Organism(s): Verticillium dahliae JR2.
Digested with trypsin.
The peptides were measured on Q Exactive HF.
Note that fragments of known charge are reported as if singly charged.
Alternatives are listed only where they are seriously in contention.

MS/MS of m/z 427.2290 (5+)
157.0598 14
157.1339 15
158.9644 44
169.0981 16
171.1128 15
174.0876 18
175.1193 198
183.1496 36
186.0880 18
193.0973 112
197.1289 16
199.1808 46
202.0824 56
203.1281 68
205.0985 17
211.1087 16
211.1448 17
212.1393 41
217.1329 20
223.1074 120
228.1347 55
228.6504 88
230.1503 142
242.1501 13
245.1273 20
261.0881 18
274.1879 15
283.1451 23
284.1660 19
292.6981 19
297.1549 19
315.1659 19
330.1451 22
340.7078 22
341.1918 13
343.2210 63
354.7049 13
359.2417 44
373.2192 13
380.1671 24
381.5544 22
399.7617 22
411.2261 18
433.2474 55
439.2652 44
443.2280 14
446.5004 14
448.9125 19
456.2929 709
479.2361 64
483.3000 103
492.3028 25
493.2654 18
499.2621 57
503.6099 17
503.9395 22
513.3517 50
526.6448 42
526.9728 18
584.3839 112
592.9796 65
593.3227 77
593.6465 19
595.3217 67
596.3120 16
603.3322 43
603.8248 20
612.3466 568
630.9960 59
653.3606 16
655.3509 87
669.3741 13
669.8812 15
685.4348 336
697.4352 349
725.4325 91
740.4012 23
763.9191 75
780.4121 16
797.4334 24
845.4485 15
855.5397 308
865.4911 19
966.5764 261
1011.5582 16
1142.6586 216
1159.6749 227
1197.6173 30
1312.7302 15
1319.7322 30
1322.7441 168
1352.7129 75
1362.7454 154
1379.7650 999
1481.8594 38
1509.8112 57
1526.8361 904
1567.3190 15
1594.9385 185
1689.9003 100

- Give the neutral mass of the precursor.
  2131.109 Da = 5 × (m/z − 1.00728).

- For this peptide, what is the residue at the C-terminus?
  R = arginine.

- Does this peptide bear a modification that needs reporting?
  No modifications to list.

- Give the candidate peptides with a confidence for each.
  GAINSYFGYGGYGRRPLKR
Confidence: 99%
Not ruled out: nothing close

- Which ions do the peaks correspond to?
  y1+ (175.12), b3+ (242.15), internal INS-H2O (297.15), internal INS (315.17), b5+ (443.23), y4+ (513.35), y15+++ (592.98), y16+++ (631.00), y11-NH3++ (653.36), y13++ (763.92), y14++ (845.45), y10-NH3+ (1142.66), y10+ (1159.67), y11+ (1322.74), y12-NH3+ (1362.75), y12+ (1379.77), y13-NH3+ (1509.81), y13+ (1526.84), y14+ (1689.90)

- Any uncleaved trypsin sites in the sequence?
  The sequence shows 2: after R14 and K18.

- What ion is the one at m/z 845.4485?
  m/z 845.4485 is identified as y14++, representing the last 14 residues (YFGYGGYGRRPLKR), charge 2+.

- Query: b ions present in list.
  b3 and b5.

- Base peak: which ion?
  The ion observed at m/z 1379.7650 is y12+. It represents the last 12 residues (GYGGYGRRPLKR), charge 1+.